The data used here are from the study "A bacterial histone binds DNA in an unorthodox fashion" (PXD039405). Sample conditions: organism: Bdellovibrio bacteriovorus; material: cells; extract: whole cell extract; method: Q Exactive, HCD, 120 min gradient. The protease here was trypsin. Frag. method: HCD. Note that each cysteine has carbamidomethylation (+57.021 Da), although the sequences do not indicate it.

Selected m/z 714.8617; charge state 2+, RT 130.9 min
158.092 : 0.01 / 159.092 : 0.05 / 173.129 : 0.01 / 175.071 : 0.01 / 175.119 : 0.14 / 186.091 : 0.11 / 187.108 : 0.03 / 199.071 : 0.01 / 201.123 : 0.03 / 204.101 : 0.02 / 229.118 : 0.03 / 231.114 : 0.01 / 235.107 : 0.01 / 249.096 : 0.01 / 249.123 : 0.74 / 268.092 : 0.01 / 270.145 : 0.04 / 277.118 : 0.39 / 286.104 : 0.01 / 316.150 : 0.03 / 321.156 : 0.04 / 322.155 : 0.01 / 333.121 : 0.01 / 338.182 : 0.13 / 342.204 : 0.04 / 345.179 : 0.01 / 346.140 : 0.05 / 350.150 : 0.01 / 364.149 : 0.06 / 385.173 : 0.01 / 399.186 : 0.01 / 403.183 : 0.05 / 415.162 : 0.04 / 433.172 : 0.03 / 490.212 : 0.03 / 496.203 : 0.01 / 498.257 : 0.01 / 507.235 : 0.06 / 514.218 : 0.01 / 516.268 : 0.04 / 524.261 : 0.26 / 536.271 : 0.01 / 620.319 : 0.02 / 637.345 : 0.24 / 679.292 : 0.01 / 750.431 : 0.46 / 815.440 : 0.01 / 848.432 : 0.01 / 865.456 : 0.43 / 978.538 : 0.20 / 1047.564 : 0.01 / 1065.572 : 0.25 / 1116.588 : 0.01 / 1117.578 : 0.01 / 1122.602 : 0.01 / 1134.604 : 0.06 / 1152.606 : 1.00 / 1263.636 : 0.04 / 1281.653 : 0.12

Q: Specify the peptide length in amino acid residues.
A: Residue count: 11.

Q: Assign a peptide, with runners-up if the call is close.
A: FESSLDLLWYR
Reliability: 0.99

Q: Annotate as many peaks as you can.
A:
158.092 → y1-NH3
159.092 → immonium W
173.129 → internal SL-CO
175.071 → internal SS
175.119 → y1
201.123 → internal SL
229.118 → internal LD
249.123 → a2
277.118 → b2
316.150 → internal SLD
321.156 → y2-NH3
322.155 → internal WY-CO
338.182 → y2
342.204 → internal LDL
346.140 → b3-H2O
350.150 → internal WY
364.149 → b3
403.183 → internal SSLD
433.172 → b4-H2O
507.235 → y3-NH3
524.261 → y3
620.319 → y4-NH3
637.345 → y4
679.292 → b6
750.431 → y5
848.432 → y6-NH3
865.456 → y6
978.538 → y7
1047.564 → y8-H2O
1065.572 → y8
1134.604 → y9-H2O
1152.606 → y9
1263.636 → y10-H2O
1281.653 → y10